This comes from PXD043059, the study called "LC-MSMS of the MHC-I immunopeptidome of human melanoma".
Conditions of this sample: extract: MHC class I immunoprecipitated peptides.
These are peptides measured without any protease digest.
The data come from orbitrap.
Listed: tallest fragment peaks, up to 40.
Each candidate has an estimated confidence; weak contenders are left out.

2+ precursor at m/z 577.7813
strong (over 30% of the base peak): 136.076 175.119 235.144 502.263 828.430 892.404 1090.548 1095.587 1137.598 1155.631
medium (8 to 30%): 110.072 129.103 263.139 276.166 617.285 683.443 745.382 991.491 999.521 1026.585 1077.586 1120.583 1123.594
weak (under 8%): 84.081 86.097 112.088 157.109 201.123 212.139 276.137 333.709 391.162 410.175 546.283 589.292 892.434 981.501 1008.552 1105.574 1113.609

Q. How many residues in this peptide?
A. 9 amino acid residues.

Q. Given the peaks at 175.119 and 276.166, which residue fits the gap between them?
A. Delta = 101.047; match: threonine (T) (residue mass 101.048).

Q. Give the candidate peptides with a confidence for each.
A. YVM[Oxidation]KDPETR (0.99)

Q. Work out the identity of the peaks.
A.
m/z 84.081: immonium K-17
m/z 112.088: immonium R-17
m/z 136.076: immonium Y
m/z 157.109: y_1-18
m/z 175.119: y_1
m/z 235.144: a_2
m/z 263.139: b_2
m/z 276.137: int. M[Oxidation]K
m/z 276.166: y_2
m/z 391.162: int. M[Oxidation]KD
m/z 410.175: b_3
m/z 502.263: y_4
m/z 617.285: y_5
m/z 745.382: y_6
m/z 892.404: y_7
m/z 991.491: y_8